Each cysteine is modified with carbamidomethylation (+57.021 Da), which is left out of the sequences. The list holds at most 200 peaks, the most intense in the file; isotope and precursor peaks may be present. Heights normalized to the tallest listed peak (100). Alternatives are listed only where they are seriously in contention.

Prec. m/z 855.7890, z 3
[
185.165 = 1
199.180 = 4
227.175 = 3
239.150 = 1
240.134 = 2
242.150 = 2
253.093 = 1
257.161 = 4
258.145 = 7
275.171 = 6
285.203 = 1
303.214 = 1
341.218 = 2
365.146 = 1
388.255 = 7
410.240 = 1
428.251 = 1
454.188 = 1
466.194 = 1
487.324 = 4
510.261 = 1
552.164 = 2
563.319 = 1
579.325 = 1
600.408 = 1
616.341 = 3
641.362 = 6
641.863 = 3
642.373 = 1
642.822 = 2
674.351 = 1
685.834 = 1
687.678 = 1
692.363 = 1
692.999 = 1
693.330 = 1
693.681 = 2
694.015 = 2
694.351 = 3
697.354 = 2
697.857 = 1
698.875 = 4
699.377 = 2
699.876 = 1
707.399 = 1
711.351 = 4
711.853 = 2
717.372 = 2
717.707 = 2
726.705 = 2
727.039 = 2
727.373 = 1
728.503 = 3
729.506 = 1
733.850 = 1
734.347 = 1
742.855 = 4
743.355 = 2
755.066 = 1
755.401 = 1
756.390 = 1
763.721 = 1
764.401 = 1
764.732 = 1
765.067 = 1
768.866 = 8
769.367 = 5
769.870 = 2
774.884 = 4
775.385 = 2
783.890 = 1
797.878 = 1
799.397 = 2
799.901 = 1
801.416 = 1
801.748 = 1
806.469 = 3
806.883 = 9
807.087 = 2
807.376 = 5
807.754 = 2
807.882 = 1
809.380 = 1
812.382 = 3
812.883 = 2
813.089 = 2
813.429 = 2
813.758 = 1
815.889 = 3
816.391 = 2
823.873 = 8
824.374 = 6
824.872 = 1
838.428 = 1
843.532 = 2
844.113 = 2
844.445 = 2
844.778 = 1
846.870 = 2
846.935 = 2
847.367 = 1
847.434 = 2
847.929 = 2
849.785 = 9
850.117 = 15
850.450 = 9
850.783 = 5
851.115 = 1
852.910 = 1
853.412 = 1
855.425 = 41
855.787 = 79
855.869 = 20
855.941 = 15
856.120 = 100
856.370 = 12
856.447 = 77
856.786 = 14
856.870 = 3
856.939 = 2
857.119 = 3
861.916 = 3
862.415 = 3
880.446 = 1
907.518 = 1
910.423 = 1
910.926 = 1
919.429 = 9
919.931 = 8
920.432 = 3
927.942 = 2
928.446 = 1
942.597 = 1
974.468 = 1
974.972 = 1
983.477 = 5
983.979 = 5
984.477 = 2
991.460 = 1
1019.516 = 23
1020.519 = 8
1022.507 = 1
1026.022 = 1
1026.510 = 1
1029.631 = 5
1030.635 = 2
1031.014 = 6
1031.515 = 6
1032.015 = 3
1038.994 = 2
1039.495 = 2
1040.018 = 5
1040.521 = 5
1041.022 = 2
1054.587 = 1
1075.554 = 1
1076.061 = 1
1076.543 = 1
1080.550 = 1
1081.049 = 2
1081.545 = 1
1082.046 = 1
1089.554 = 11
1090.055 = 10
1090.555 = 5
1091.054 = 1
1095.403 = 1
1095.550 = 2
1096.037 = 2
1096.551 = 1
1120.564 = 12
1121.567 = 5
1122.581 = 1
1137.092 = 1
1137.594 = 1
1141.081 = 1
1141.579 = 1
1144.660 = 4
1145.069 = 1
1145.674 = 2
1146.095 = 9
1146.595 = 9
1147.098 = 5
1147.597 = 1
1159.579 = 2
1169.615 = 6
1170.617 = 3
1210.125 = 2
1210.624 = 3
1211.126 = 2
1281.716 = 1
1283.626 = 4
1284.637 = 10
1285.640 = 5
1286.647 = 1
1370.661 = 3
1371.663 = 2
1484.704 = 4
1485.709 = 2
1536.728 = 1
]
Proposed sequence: KRGFAFVTFDDHDSVDKIVIQK (0.99)
Elemental formula: C117H181N31O34 | Calculated mass: 2564.3387 Da | Mass error: +2.5 ppm
Peak annotations: {"856.120": "p+++ isotope", "855.787": "p+++", "856.447": "p+++ 2nd isotope", "850.117": "p-H2O+++ isotope", "856.786": "p+++ 3rd isotope", "1089.554": "b19++", "1284.637": "b11", "1090.055": "b19++ isotope", "850.450": "p-H2O+++ 2nd isotope", "849.785": "p-H2O+++", "1146.595": "b20++ isotope", "1146.095": "b20++", "919.429": "b16++", "919.931": "b16++ isotope", "768.866": "b13++", "388.255": "y3", "258.145": "y2-NH3", "1169.615": "b10", "275.171": "y2", "641.362": "y11++", "1031.014": "b18-H2O++", "1031.515": "b18-H2O++ isotope", "769.367": "b13++ isotope", "1147.098": "b20++ 2nd isotope", "1090.555": "b19++ 2nd isotope", "1040.018": "b18++", "983.477": "b17++", "983.979": "b17++ isotope", "1285.640": "b11 isotope", "1040.521": "b18++ isotope", "1029.631": "y9", "850.783": "p-H2O+++ 3rd isotope", "257.161": "y2-H2O", "698.875": "y12++", "1144.660": "y10", "711.351": "b12++", "487.324": "y4", "1170.617": "b10 isotope", "1210.624": "b21++ isotope", "806.469": "b7", "728.503": "y6", "861.916": "b15++", "641.863": "y11++ isotope", "1032.015": "b18-H2O++ 2nd isotope", "920.432": "b16++ 2nd isotope", "862.415": "b15++ isotope", "812.382": "b14++", "699.377": "y12++ isotope", "843.532": "y7", "711.853": "b12++ isotope", "341.218": "int. VIQ", "1030.635": "y9 isotope", "1210.125": "b21++", "812.883": "b14++ isotope", "813.089": "y21+++", "984.477": "b17++ 2nd isotope", "242.150": "int. IQ", "769.870": "b13++ 2nd isotope", "813.429": "y21+++ isotope", "1041.022": "b18++ 2nd isotope", "642.822": "b11++", "1081.049": "b19-H2O++ isotope", "1211.126": "b21++ 2nd isotope", "1137.594": "b20-H2O++ isotope", "910.423": "b16-H2O++", "1080.550": "b19-H2O++", "853.412": "b15-H2O++ isotope", "600.408": "y5", "253.093": "int. DH", "707.399": "b6", "1141.579": "y20++ isotope", "1137.092": "b20-H2O++", "942.597": "y8", "813.758": "y21+++ 2nd isotope", "852.910": "b15-H2O++", "1286.647": "b11 2nd isotope", "285.203": "b2", "1081.545": "b19-H2O++ 2nd isotope", "974.468": "b17-H2O++", "907.518": "b8", "1536.728": "b13", "974.972": "b17-H2O++ isotope", "880.446": "y15++", "729.506": "y6 isotope", "1054.587": "b9", "1147.597": "b20++ 3rd isotope", "1082.046": "b19-H2O++ 3rd isotope", "756.390": "y13++", "1091.054": "b19++ 3rd isotope", "699.876": "y12++ 2nd isotope", "1141.081": "y20++", "1281.716": "y11", "910.926": "b16-H2O++ isotope"}

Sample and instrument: Sample organism: Homo sapiens. Sample conditions: strain: HEK293T; material: cells; treatment: control immunoprecipitation. Cleavage enzyme: trypsin. Fragment ions were generated by HCD.